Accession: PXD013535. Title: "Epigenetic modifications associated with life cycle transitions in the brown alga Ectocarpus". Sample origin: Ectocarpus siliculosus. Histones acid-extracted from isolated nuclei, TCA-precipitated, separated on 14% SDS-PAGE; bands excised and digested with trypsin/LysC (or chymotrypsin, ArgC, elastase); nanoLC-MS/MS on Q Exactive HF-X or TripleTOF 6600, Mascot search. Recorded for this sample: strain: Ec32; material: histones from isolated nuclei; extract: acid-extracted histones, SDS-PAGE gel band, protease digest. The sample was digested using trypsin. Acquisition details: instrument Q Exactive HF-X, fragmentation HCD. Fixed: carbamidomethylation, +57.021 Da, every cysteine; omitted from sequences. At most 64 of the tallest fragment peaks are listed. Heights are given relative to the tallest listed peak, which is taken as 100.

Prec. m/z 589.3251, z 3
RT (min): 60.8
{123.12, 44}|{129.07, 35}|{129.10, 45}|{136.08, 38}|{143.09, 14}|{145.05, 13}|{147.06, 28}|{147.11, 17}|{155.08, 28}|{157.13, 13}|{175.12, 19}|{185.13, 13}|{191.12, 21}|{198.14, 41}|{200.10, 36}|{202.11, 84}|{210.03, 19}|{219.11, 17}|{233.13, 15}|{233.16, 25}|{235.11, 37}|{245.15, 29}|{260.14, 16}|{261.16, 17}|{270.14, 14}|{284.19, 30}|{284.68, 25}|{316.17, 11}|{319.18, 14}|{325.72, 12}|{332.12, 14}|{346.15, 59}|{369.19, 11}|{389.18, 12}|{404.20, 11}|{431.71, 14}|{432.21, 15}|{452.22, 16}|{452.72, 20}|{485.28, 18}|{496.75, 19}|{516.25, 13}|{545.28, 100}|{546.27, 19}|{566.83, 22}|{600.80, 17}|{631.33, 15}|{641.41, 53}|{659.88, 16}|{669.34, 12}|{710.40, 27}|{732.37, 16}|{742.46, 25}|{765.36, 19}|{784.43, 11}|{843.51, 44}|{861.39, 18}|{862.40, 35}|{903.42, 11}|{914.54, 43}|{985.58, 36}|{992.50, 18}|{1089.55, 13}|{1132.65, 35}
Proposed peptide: AGAFTSVFAATTPQLRK
Assignment confidence: 0.99
PTMs: none | Formula: C80H128N22O23 | Precursor mass error: +0.7 ppm | Cleavages seen: 11 of 16 | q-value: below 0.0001 | Source protein: Uncharacterized protein (Esi_0008_0150, D7G717) | Residues: 347-363 | Protein's organism: Ectocarpus siliculosus | Neutral mass: 1764.953 Da
Annotation: 129.07 b(2) | 129.10 y(1)-H2O | 147.11 y(1) | 200.10 b(3) | 566.83 y(10)++ | 641.41 y(5) | 659.88 y(12)++ | 710.40 y(13)++ | 742.46 y(6) | 843.51 y(7) | 914.54 y(8) | 985.58 y(9) | 1132.65 y(10)